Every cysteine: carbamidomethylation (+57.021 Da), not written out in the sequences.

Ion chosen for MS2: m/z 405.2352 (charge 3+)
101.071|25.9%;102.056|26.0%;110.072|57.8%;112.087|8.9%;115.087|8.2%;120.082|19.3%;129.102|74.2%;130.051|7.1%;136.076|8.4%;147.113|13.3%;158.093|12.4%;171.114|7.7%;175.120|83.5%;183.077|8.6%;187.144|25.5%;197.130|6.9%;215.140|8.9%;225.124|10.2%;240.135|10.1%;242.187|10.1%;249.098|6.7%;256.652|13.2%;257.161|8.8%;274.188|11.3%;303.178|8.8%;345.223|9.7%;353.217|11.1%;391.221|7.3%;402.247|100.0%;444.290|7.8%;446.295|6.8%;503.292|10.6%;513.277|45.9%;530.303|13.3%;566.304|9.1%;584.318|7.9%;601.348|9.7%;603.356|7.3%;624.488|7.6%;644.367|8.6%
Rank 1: LKELEAQGAVR - 99%
Mods: none | Calculated monoisotopic mass: 1212.6826 Da | Precursor error: +0.9 ppm | Share of listed intensity explained: 53% | Bonds covered: 7 of 10 | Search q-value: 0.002 | Protein match: Cytochrome c oxidase subunit 6B-like protein new16 (NCU02293, Q7S577) | Protein positions: 96-106 | Taxon: Neurospora crassa | Residues whose order the peaks leave open: L1-K2, E3-E5
Peak labels: {"402.25": "y4", "175.12": "y1", "513.28": "y5-NH3", "102.06": "Imm-E", "101.07": "Imm-Q", "530.30": "y5", "158.09": "y1-NH3", "274.19": "y2", "353.22": "b3-H2O", "242.19": "b2", "345.22": "y3", "601.35": "y6", "112.09": "Imm-R-NH3", "257.16": "y2-NH3", "584.32": "y6-NH3", "171.11": "internal-AV"}

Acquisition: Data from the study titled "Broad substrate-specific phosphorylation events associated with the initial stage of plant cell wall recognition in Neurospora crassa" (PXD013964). Taxonomy: Neurospora crassa. Sample details: strain: FGSC 2489; genotype: wild type; medium: Vogel's salts, pre-grown on 2% sucrose; treatment: D-xylose; dose: 2 mM; time: 2 minute. Cleaved with trypsin. Measurements were performed with Q Exactive as the instrument.